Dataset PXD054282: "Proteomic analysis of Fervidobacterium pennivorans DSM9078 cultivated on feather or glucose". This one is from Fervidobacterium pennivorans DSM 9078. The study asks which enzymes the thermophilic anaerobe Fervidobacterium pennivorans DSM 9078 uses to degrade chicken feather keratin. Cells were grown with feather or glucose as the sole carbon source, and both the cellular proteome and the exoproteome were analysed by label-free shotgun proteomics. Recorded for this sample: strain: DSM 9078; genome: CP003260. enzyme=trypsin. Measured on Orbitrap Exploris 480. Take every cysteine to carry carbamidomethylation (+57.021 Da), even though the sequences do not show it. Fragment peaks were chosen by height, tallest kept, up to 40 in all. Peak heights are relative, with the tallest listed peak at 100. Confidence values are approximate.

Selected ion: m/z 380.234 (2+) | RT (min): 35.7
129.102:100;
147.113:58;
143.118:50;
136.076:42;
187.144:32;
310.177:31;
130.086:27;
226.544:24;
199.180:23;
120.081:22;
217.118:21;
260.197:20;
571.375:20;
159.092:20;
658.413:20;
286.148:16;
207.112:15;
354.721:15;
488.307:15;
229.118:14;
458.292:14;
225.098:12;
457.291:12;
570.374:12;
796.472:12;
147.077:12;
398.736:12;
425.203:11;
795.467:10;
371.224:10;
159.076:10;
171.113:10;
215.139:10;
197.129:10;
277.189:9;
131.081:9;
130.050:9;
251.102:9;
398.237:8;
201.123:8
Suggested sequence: TGIVELK
Certainty: 99%
Modified residues: none
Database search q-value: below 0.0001
From protein: 2-oxoacid:acceptor oxidoreductase, gamma subunit, pyruvate/2-ketoisovalerate family (Ferpe_1203, H9UCP8)
Protein positions: 148-154
Species: Fervidobacterium pennivorans
Termini: one end was not made by the enzyme
Peak identities: 129.10 y1-H2O, 130.09 y1-NH3, 131.08 a2, 147.11 y1, 159.08 b2, 260.20 y2, 371.22 b4, 488.31 y4, 658.41 y6